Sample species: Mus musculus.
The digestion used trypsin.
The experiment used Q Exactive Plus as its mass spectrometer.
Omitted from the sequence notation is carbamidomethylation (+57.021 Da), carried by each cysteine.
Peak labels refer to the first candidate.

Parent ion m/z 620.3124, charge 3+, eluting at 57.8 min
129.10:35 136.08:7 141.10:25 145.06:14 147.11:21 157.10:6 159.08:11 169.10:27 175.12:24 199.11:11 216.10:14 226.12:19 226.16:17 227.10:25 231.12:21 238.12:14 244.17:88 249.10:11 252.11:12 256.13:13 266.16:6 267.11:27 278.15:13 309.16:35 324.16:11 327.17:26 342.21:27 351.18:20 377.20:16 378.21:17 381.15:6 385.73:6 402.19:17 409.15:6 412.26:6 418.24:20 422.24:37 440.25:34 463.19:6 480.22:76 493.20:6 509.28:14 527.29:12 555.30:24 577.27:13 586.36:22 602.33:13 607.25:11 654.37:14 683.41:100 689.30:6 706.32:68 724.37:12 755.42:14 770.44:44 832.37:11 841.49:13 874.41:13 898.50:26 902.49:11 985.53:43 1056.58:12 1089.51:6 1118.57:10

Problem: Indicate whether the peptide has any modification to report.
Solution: Modifications to report: none.

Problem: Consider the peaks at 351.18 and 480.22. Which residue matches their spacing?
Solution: The gap amounts to 129.04; the matching residue is glutamate (E) at residue mass 129.04.

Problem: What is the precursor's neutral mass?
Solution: Taking the proton mass 1.00728 off the m/z and then multiplying by 3 gives 1857.915 Da.

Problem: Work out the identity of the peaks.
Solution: 147.11 = y(1) +K, 244.17 = y(2) +P, 586.36 = y(6), 683.41 = y(7) +P, 342.21 = y(7)(2+), 770.44 = y(8) +S, 385.73 = y(8)(2+), 841.49 = y(9) +A, 898.50 = y(10) +G, 985.53 = y(11) +S, 351.18 = b(3) +VNH, 480.22 = b(4) +E, 577.27 = b(5) +P, 706.32 = b(6) +E, 402.19 = b(7)(2+) +P, 874.41 = b(8) +A, 1089.51 = b(11) +SGA, 129.10 = y(1)-H2O, 226.16 = y(2)-H2O, 463.19 = b(4)-NH3, 141.10 = PA-CO internal, 145.06 = SG internal, 159.08 = AS internal, 169.10 = PA internal, 199.11 = EP-CO internal, 216.10 = ASG internal, 226.12 = PGA internal, 227.10 = EP internal, 238.12 = PAS-H2O internal, 249.10 = HE-H2O internal, 252.11 = NH internal, 256.13 = PAS internal, 267.11 = HE internal, 324.16 = PEP internal, 327.17 = PGAT internal, 381.15 = NHE internal, 440.25 = PGATI internal, 493.20 = HEPE internal

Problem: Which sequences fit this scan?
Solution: VNHEPEPASGASPGATIPK
Confidence: 99%
Close rivals: none
Probable co-eluting peptide: KHEAFETDFTVHKDR (3+, m/z 620.64): 175.12 = y(1), 266.16 = b(2), 418.24 = y(3), 555.30 = y(4), 654.37 = y(5), 755.42 = y(6), 902.49 = y(7)